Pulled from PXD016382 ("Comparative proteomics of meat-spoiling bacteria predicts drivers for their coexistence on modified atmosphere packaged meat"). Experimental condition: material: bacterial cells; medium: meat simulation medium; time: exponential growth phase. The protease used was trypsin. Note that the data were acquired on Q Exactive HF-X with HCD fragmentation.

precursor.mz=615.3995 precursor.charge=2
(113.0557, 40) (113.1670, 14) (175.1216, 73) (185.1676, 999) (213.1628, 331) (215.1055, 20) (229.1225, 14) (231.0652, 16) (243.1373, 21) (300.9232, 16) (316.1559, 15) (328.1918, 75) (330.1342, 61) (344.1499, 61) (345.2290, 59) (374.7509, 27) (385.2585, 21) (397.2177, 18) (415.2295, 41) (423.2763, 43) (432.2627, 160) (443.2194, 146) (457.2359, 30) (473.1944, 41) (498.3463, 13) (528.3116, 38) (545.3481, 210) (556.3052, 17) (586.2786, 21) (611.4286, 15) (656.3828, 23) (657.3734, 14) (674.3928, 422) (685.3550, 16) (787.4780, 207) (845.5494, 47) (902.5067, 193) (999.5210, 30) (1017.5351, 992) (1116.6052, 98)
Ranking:
  LGITPHIIPIR [0.90]
Modifications: none; Molecular formula: C58H100N16O13; Monoisotopic mass: 1228.7656 Da; Mass error: +15.3 ppm; Backbone bonds with an ion: 6 of 10; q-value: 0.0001; Protein: Peptidase T (pepT, A0A1D2LGF3); Residues: 343-353
Assignments: 175.1216 is y1; 374.7509 is y6(2+); 385.2585 is y3; 423.2763 is y7(2+); 498.3463 is y4; 611.4286 is y5; 845.5494 is y7
Further peaks fit a co-eluting peptide: LVDDIEISGIR, charge 2, m/z 615.35; its peaks: 213.1628 is b2; 328.1918 is b3; 345.2290 is y3; 432.2627 is y4; 443.2194 is b4; 545.3481 is y5; 556.3052 is b5; 674.3928 is y6; 787.4780 is y7; 902.5067 is y8; 1017.5351 is y9; 1116.6052 is y10